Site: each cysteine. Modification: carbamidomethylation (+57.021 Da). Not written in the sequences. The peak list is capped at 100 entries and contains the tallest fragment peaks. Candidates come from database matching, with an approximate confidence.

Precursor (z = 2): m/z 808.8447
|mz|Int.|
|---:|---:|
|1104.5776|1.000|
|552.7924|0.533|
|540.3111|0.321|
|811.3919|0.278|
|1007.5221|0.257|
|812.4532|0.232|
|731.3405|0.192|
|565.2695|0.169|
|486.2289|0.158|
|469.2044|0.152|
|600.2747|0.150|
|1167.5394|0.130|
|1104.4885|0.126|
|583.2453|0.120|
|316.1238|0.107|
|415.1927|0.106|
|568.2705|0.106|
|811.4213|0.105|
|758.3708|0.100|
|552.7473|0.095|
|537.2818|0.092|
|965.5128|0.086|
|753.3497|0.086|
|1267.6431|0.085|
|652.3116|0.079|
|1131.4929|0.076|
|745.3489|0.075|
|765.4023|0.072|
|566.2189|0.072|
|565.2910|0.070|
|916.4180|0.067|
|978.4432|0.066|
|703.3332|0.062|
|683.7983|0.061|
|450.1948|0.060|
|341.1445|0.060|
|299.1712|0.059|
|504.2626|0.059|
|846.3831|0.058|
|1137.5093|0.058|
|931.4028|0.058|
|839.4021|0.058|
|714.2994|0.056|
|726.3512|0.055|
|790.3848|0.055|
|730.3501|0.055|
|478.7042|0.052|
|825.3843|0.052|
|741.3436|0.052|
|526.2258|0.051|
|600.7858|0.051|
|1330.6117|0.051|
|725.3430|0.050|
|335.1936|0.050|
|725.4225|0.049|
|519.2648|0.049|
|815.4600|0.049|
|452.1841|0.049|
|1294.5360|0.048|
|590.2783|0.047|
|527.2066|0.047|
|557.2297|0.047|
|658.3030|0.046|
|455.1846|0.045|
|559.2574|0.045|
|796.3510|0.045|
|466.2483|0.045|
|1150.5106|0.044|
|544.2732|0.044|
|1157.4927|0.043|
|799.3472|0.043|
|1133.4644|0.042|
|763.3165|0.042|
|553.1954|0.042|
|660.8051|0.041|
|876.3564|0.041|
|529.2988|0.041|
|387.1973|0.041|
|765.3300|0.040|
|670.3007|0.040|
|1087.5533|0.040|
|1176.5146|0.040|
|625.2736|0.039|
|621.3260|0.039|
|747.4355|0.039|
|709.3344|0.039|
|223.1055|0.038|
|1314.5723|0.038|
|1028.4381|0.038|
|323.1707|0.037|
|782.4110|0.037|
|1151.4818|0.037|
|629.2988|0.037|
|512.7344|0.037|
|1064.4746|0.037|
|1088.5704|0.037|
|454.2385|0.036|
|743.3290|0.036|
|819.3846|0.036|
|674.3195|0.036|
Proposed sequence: SYFDPHEAYGDSTK
Est. probability: 90%
Elemental formula: C72H97N17O26; Theoretical neutral mass: 1615.6791 Da; Error: -2.6 ppm; Intensity explained: 6%; Cleavages seen: 6 of 13; Neutral mass: 1615.675 Da; Residues whose order the peaks leave open: F3-D4, P5-E7, Y9-D11, S12-K14
Matched peaks:
a2	223.1055
y3	335.1936
y10++	552.7473
y6	670.3007
y12++	683.7983
y7	741.3436
y13++	765.3300
b7	876.3564
y10	1104.4885

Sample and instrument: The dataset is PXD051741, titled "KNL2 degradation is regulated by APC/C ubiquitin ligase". organism=Arabidopsis thaliana. Experimental condition: extract: IgG bead affinity purification, in-gel tryptic digest. The proteins were cleaved with trypsin. Instrument used: maXis.